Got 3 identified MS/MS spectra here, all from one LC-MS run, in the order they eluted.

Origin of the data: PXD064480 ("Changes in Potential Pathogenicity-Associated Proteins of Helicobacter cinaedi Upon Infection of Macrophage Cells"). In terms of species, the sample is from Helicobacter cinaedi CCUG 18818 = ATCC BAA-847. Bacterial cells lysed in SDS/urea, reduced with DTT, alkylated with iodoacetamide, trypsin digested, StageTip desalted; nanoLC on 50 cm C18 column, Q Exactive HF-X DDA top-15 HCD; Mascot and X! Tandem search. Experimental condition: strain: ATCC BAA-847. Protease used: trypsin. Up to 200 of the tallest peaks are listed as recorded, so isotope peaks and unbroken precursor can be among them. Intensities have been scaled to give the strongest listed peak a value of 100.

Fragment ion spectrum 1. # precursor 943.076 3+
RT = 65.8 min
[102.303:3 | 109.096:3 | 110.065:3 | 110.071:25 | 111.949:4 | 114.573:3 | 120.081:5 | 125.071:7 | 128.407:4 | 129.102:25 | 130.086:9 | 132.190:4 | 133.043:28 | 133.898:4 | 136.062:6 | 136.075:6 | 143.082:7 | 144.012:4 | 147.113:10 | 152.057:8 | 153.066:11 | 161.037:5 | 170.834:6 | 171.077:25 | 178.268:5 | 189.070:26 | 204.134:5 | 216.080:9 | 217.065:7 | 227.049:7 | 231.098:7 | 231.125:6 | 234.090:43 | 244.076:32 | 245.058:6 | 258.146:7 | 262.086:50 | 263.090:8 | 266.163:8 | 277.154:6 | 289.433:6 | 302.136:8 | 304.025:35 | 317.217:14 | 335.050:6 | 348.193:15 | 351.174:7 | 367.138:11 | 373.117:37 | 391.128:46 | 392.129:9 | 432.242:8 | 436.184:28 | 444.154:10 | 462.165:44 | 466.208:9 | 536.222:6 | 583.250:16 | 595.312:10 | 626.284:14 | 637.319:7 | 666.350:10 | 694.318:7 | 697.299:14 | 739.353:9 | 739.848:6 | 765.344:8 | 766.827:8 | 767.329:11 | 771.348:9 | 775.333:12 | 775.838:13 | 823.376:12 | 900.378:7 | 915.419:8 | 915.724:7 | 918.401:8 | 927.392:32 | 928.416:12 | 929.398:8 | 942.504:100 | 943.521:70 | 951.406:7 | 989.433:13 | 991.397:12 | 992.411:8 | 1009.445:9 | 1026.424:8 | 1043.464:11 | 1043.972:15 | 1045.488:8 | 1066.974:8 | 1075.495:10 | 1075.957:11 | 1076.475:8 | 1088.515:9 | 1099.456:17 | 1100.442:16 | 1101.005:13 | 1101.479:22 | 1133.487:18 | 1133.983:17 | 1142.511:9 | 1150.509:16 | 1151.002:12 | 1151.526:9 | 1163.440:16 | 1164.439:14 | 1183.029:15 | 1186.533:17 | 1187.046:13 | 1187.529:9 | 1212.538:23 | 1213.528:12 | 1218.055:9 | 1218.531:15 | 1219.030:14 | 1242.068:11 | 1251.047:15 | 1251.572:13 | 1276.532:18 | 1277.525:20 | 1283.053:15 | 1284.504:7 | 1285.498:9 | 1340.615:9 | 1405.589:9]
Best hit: C(cam)TEAVDN(deam)HVEEHKLGDFM(ox)NFC(cam)EK isolated at M+1
How sure: highly likely
Alternatives: C(cam)TEAVDNHVEEHKLGDFM(ox)NFC(cam)EK isolated at M+2, less likely
The 1 Da shift has two readings: isotope or deamidation.
Elemental formula: C118H176N32O43S3
Theoretical neutral mass: 2825.1731 Da
Residues whose order the peaks leave open: C1-T2, N7-V9, H12-K13, G15-D16, F17-M18, C21-E22
Matched peaks for the first candidate: {"110.071": "H immonium", "120.081": "F immonium", "129.102": "y1-H2O+", "130.086": "y1-NH3+", "133.043": "a1+", "147.113": "y1+", "231.098": "int(TE)", "234.090": "a2+", "244.076": "b2-H2O+", "258.146": "y2-H2O+", "262.086": "b2+", "263.090": "b2+ isotope", "266.163": "int(HK)", "302.136": "int(TEA)", "373.117": "b3-H2O+", "391.128": "b3+", "392.129": "b3+ isotope", "436.184": "y3+", "444.154": "b4-H2O+", "462.165": "b4+", "583.250": "y4+", "694.318": "y11-NH3++", "697.299": "y5+", "766.827": "b13-H2O++", "767.329": "b13-NH3++", "771.348": "y12++", "775.838": "b13++", "823.376": "b14-H2O++", "900.378": "y14++", "918.401": "b16++", "991.397": "y7+", "1009.445": "y16-H2O++", "1043.972": "y17-CH4SO++", "1066.974": "y17-H2O++", "1075.957": "y17++", "1099.456": "y9-CH4SO+", "1101.479": "y18-CH4SO++", "1133.487": "y18++", "1133.983": "y18++ isotope", "1163.440": "y9+", "1164.439": "y9+ isotope", "1183.029": "y19++", "1186.533": "y20-CH4SO++", "1212.538": "y10-CH4SO+", "1218.531": "y20++", "1219.030": "y20++ isotope", "1251.047": "y21-CH4SO++", "1276.532": "y10+", "1277.525": "y10+ isotope", "1283.053": "y21++", "1285.498": "b11+"}

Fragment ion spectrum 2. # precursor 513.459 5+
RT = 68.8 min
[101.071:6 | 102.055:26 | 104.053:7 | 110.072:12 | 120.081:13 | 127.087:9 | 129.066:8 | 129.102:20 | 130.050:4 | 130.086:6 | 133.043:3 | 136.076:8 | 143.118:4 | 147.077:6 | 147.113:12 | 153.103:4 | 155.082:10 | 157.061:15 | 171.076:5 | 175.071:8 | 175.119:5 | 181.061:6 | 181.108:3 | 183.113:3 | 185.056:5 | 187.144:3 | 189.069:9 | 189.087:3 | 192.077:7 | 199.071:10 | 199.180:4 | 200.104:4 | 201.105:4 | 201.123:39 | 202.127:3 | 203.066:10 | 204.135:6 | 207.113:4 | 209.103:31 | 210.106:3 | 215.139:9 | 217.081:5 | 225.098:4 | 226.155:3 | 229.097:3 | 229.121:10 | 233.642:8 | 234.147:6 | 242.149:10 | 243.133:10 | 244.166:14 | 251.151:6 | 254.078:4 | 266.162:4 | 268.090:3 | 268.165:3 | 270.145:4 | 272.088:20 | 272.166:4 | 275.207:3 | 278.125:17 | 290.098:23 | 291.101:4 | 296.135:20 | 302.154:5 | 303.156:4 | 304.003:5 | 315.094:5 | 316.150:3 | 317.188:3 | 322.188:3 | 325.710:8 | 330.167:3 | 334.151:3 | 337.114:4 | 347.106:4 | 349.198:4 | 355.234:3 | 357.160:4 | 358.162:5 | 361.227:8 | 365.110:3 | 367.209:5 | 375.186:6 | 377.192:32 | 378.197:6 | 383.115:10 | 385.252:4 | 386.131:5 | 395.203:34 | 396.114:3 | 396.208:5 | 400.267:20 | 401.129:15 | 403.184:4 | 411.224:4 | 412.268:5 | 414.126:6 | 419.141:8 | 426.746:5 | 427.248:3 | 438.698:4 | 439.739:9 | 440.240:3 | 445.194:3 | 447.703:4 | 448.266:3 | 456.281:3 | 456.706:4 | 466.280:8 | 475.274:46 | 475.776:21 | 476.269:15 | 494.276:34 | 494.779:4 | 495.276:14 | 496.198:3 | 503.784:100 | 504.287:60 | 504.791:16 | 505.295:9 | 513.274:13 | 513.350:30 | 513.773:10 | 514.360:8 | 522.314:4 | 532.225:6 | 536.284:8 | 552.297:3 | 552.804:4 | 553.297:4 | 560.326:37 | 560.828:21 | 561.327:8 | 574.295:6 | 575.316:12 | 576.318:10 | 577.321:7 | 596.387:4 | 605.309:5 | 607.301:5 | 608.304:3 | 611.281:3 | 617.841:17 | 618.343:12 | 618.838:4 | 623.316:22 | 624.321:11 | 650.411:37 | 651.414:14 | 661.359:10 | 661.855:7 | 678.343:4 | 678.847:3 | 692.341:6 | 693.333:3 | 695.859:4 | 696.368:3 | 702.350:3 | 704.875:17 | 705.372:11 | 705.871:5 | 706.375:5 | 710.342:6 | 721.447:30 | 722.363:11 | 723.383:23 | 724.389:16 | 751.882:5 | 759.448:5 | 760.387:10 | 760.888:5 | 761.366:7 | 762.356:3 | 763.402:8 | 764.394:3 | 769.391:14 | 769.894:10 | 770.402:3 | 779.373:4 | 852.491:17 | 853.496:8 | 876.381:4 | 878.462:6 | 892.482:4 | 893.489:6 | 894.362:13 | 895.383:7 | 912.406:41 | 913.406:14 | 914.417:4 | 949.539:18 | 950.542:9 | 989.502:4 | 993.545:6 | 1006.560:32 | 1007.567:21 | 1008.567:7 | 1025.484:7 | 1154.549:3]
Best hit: AHSVVESSDIESSDIGPMAHIRPK isolated at M+1
How sure: almost certain
Alternatives: none in contention
Elemental formula: C108H176N32O38S
Theoretical neutral mass: 2561.2544 Da
Source protein: Bifunctional protein GlmU (glmU, A0ABN0BD29)
Residues whose order the peaks leave open: A1-H2, S8-D9, H20-I21
Matched peaks: {"102.055": "E immonium", "104.053": "M immonium", "110.072": "H immonium", "127.087": "int(GP-CO)", "129.102": "y1-H2O+", "130.086": "y1-NH3+", "147.077": "int(SS-CO)", "147.113": "y1+", "155.082": "int(GP)", "157.061": "int(SS-H2O)", "175.071": "int(SS)", "181.108": "a2+", "185.056": "int(SD-H2O)", "189.087": "int(ES-CO)", "199.071": "int(ES-H2O)", "201.123": "int(VE-CO)", "202.127": "int(VE-CO) isotope", "203.066": "int(SD)", "209.103": "b2+", "210.106": "b2+ isotope", "215.139": "int(IE-CO)", "217.081": "int(ES)", "225.098": "int(HS)", "226.155": "y2-H2O+", "229.121": "int(VE)", "243.133": "int(IE)", "244.166": "y2+", "251.151": "int(HI)", "268.165": "int(IGP)", "272.088": "int(SSD-H2O)", "278.125": "b3-H2O+", "290.098": "int(SSD)", "291.101": "int(SSD) isotope", "296.135": "b3+", "316.150": "int(VES)", "317.188": "y8+++", "322.188": "int(AHI)", "325.710": "y5++", "330.167": "int(IES)", "357.160": "int(GPMA)", "358.162": "int(DIE)", "361.227": "y6++", "367.209": "a4+", "377.192": "b4-H2O+", "378.197": "b4-H2O+ isotope", "395.203": "b4+", "396.208": "b4+ isotope", "400.267": "y3+", "403.184": "int(VESS)", "419.141": "int(ESSD)", "426.746": "y7++", "427.248": "y7++ isotope", "445.194": "int(SDIE)", "447.703": "b9-H2O++", "456.706": "b9++", "466.280": "a5+", "475.274": "y8++", "475.776": "y8++ isotope", "494.276": "b5+", "495.276": "b5+ isotope", "503.784": "y9++", "504.287": "y9++ isotope", "504.791": "y9++ 2nd isotope", "505.295": "y9++ 3rd isotope", "560.326": "y10++", "560.828": "y10++ isotope", "561.327": "y10++ 2nd isotope", "605.309": "b6-H2O+", "617.841": "y11++", "618.343": "y11++ isotope", "623.316": "b6+", "624.321": "b6+ isotope", "650.411": "y5+", "651.414": "y5+ isotope", "661.359": "y12++", "661.855": "y12++ isotope", "692.341": "b7-H2O+", "704.875": "y13++", "705.372": "y13++ isotope", "705.871": "y13++ 2nd isotope", "706.375": "y13++ 3rd isotope", "710.342": "b7+", "721.447": "y6+", "760.387": "y14-H2O++", "760.888": "y14-H2O++ isotope", "769.391": "y14++", "769.894": "y14++ isotope", "770.402": "y14++ 2nd isotope", "779.373": "b8-H2O+", "852.491": "y7+", "853.496": "y7+ isotope", "912.406": "b9+", "913.406": "b9+ isotope", "914.417": "b9+ 2nd isotope", "949.539": "y8+", "950.542": "y8+ isotope", "1006.560": "y9+", "1007.567": "y9+ isotope", "1008.567": "y9+ 2nd isotope", "1025.484": "b10+"}

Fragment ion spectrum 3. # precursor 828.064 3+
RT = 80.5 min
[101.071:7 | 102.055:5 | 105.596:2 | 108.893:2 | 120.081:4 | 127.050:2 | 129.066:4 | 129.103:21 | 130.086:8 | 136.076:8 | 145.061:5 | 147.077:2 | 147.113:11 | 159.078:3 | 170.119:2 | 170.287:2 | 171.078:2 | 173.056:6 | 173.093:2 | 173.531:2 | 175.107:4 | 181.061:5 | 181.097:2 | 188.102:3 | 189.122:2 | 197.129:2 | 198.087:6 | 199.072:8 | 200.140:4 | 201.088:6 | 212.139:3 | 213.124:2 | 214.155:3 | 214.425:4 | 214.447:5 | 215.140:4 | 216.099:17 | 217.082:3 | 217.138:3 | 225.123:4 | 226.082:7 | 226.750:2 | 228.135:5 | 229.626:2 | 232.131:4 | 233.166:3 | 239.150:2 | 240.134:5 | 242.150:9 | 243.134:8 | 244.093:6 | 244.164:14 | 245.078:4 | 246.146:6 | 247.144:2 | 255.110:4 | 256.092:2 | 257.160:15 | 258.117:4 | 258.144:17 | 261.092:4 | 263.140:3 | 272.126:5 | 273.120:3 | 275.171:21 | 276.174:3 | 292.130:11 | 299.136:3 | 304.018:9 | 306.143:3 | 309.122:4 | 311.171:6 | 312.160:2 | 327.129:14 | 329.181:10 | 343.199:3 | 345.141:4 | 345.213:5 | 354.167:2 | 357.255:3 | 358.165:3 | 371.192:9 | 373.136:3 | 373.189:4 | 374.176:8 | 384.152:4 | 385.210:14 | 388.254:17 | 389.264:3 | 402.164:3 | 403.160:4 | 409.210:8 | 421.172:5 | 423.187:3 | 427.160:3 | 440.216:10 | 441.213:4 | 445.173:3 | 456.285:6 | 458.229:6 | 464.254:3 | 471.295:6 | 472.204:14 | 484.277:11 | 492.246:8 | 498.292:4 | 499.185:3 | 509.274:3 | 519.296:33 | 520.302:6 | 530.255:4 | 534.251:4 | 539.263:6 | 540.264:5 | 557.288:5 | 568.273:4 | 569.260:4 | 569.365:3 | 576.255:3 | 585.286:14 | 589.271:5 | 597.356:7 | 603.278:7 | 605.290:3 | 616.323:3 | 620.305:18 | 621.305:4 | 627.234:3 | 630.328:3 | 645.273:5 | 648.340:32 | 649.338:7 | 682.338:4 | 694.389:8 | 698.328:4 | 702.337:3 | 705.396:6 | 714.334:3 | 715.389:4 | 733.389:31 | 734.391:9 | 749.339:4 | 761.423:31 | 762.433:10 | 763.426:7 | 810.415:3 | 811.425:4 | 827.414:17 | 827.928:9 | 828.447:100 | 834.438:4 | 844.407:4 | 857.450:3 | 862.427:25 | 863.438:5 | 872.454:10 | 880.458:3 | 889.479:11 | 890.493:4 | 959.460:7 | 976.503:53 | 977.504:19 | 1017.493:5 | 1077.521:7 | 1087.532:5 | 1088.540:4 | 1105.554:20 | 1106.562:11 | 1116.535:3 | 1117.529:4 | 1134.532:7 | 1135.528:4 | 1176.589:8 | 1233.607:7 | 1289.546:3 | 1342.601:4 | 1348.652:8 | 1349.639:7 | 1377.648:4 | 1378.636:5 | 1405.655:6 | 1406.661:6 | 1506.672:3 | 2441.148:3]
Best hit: KAEYQIENTGN(deam)GAESQLEMIQK
How sure: almost certain
Alternatives: none in contention
Elemental formula: C104H168N28O40S
Theoretical neutral mass: 2481.1693 Da
Source protein: N-acetylneuraminate synthase (neuB, A0AAI8MNA6)
Residues whose order the peaks leave open: K1-A2, N8-T9
Matched peaks: {"101.071": "Q immonium", "102.055": "E immonium", "129.066": "int(GA)", "129.103": "y1-H2O+", "130.086": "y1-NH3+", "136.076": "Y immonium", "145.061": "int(GN(deam)-CO)", "147.113": "y1+", "159.078": "int(TG)", "173.056": "int(GN(deam))", "173.093": "int(AE-CO)", "188.102": "int(NT-CO)", "198.087": "int(NT-H2O)", "199.072": "int(ES-H2O)", "200.140": "b2+", "201.088": "int(AE)", "214.155": "int(QI-CO)", "215.140": "int(IE-CO)", "216.099": "int(NT)", "217.082": "int(ES)", "225.123": "int(IE-H2O)", "226.082": "int(EN-H2O)", "242.150": "int(QI)", "243.134": "int(IE)", "244.093": "int(EN)", "255.110": "int(NTG-H2O)", "257.160": "y2-H2O+", "258.144": "y2-NH3+", "261.092": "int(EM)", "273.120": "int(NTG)", "275.171": "y2+", "276.174": "y2+ isotope", "292.130": "int(YQ)", "311.171": "b3-H2O+", "312.160": "b3-NH3+", "327.129": "int(ENT-H2O)", "329.181": "b3+", "345.141": "int(ENT)", "371.192": "int(QIE)", "373.136": "int(N(deam)GAE)", "373.189": "int(MIQ)", "374.176": "int(LEM)", "388.254": "y3+", "402.164": "int(ENTG)", "403.160": "int(EYQ-H2O)", "421.172": "int(EYQ)", "464.254": "a4+", "492.246": "b4+", "519.296": "y4+", "520.302": "y4+ isotope", "530.255": "b9-H2O++", "539.263": "b9++", "603.278": "b5-NH3+", "620.305": "b5+", "621.305": "b5+ isotope", "630.328": "y5-H2O+", "648.340": "y5+", "649.338": "y5+ isotope", "705.396": "a6+", "733.389": "b6+", "734.391": "b6+ isotope", "761.423": "y6+", "762.433": "y6+ isotope", "834.438": "a7+", "844.407": "b7-H2O+", "862.427": "b7+", "863.438": "b7+ isotope", "872.454": "y7-NH3+", "889.479": "y7+", "959.460": "b8-NH3+", "976.503": "y8+", "977.504": "y8+ isotope", "1077.521": "b9+", "1087.532": "y9-H2O+", "1088.540": "y9-H2O+ isotope", "1105.554": "y9+", "1106.562": "y9+ isotope", "1116.535": "b10-H2O+", "1117.529": "b10-NH3+", "1134.532": "b10+", "1135.528": "b10+ isotope", "1176.589": "y10+", "1233.607": "y11+", "1289.546": "b12-NH3+", "1348.652": "y12+", "1405.655": "y13+", "1406.661": "y13+ isotope", "1506.672": "b14+"}